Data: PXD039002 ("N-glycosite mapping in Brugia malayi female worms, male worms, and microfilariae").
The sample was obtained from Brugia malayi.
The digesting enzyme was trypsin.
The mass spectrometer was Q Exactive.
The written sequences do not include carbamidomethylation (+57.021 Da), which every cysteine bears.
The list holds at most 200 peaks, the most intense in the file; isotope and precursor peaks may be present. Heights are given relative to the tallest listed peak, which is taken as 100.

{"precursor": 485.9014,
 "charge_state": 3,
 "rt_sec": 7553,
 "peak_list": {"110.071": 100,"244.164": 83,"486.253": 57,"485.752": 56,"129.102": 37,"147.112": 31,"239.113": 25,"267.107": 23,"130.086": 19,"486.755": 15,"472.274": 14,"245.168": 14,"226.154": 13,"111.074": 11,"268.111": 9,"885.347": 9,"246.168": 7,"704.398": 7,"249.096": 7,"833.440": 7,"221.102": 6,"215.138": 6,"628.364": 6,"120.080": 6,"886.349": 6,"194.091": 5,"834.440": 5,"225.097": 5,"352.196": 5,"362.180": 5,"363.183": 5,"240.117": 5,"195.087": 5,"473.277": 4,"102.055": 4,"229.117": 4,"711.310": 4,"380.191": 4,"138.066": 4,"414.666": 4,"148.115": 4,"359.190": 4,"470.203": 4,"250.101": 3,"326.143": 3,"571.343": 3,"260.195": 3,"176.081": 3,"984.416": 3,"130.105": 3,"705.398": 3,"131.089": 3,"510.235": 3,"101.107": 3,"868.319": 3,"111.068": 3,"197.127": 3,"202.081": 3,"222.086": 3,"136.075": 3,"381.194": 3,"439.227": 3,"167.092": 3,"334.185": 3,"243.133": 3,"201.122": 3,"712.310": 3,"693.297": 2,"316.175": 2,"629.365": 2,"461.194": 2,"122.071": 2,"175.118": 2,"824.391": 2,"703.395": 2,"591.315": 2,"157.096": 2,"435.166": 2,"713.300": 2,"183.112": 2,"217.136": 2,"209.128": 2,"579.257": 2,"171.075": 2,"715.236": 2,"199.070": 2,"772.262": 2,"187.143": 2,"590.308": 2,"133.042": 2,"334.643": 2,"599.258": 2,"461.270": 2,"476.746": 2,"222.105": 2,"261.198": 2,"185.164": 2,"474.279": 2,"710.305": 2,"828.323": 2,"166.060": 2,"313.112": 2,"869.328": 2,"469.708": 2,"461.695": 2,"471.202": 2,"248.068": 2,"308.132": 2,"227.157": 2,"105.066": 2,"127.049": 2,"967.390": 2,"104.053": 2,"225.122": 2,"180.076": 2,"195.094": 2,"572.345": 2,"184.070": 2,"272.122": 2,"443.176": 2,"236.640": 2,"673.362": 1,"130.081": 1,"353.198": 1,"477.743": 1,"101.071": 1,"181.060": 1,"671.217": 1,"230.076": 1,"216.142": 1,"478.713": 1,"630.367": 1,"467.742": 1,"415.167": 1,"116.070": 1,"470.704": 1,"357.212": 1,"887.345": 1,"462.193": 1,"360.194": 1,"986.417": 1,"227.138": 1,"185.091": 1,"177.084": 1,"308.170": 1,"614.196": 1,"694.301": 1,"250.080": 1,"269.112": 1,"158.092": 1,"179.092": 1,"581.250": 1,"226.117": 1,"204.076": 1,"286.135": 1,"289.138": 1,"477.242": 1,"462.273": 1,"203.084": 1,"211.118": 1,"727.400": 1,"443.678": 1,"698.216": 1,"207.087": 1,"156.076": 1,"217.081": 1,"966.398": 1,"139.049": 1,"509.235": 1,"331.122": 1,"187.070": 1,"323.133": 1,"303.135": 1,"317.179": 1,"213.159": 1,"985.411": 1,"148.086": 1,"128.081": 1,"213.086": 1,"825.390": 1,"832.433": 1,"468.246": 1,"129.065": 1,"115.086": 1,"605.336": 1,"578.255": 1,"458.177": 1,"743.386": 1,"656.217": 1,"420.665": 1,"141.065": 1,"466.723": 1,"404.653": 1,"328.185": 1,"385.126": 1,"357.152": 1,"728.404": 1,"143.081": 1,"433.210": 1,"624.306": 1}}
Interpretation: ITHSCNDGVIDPK (99%)
Modified residues: only the fixed ones
Molecular formula: C60H98N18O22S
Backbone bonds with an ion: 11 of 12
Organism: Brugia malayi
Neutral mass: 1454.682 Da
Order not fixed by the main ion series: I1-T2
Fragment annotation:
101.107 → imm(K)
110.071 → imm(H)
111.074 → imm(H) M+1
129.102 → y(1)-H2O
130.086 → y(1)-NH3
130.105 → y(1)-H2O M+1
131.089 → y(1)-NH3 M+1
133.042 → imm(C(cam))
147.112 → y(1)
148.115 → y(1) M+1
157.096 → internal-GV
185.091 → internal-DP-CO
185.164 → internal-VI-CO
187.143 → a(2)
197.127 → b(2)-H2O
201.122 → internal-ID-CO
202.081 → internal-ND-CO
207.087 → internal-HS-H2O
211.118 → internal-TH-CO
213.086 → internal-DP
213.159 → internal-VI
215.138 → b(2)
216.142 → b(2) M+1
221.102 → internal-TH-H2O
222.105 → internal-TH-H2O M+1
225.097 → internal-HS
226.154 → y(2)-H2O
227.138 → y(2)-NH3
227.157 → y(2)-H2O M+1
229.117 → internal-ID
230.076 → internal-ND
236.640 → y(4)²⁺
239.113 → internal-TH
240.117 → internal-TH M+1
244.164 → y(2)
245.168 → y(2) M+1
248.068 → internal-SC
272.122 → internal-DGV
308.132 → internal-THS-H2O
326.143 → internal-THS
328.185 → internal-VID
334.185 → b(3)-H2O
352.196 → b(3)
353.198 → b(3) M+1
357.152 → b(6)²⁺
359.190 → y(3)
360.194 → y(3) M+1
385.126 → internal-HSC
414.666 → b(7)²⁺
415.167 → b(7)²⁺ M+1
439.227 → b(4)
443.176 → b(8)²⁺
443.678 → b(8)²⁺ M+1
472.274 → y(4)
473.277 → y(4) M+1
474.279 → y(4) M+2
509.235 → y(9)²⁺
571.343 → y(5)
572.345 → y(5) M+1
581.250 → b(5)-H2O
599.258 → b(5)
628.364 → y(6)
629.365 → y(6) M+1
630.367 → y(6) M+2
713.300 → b(6)
743.386 → y(7)
828.323 → b(7)
868.319 → b(8)-NH3
869.328 → b(8)-NH3 M+1
885.347 → b(8)
886.349 → b(8) M+1
887.345 → b(8) M+2
966.398 → b(9)-H2O
967.390 → b(9)-NH3
984.416 → b(9)
Apparently also in the isolation window: HEIESNLK [z=2] - y(2) 260.195, b(2) 267.107, b(3) 380.191, y(4) 461.270, y(5) 590.308, y(6) 703.395, b(6) 710.305, y(7) 832.433